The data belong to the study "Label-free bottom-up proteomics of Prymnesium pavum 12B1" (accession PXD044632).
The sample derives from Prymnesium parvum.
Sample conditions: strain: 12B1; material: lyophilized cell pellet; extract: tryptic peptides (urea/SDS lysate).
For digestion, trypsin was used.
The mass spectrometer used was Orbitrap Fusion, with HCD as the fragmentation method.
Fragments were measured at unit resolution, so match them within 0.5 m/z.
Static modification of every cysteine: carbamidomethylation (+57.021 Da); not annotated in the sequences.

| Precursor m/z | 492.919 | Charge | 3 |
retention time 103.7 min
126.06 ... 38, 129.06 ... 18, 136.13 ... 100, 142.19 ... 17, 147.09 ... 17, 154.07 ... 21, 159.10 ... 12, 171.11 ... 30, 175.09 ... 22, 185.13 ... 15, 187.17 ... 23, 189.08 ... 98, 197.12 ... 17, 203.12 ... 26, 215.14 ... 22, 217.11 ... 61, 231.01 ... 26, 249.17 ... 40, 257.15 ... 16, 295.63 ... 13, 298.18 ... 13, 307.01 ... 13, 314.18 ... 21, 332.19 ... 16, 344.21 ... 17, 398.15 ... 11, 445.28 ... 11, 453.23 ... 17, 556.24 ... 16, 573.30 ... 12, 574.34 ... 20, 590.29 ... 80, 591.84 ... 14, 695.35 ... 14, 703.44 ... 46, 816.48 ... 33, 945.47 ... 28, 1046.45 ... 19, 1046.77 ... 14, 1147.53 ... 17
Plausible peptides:
- SEITTELLHFMR - 99%
Modified residues: none
Chemical formula: C65H105N17O20S
Theoretical neutral mass: 1475.7442 Da
Taxon: Prymnesium parvum
Neutral mass: 1475.735 Da
Stretches of unproven order: F10-M11
Fragment assignments:
175.09 y1
453.23 y3
590.29 y4
295.63 y4(2+)
703.44 y5
816.48 y6
945.47 y7
1046.45 y8
1147.53 y9
574.34 y9(2+)
695.35 y11(2+)
217.11 b2
573.30 y4-NH3
189.08 a2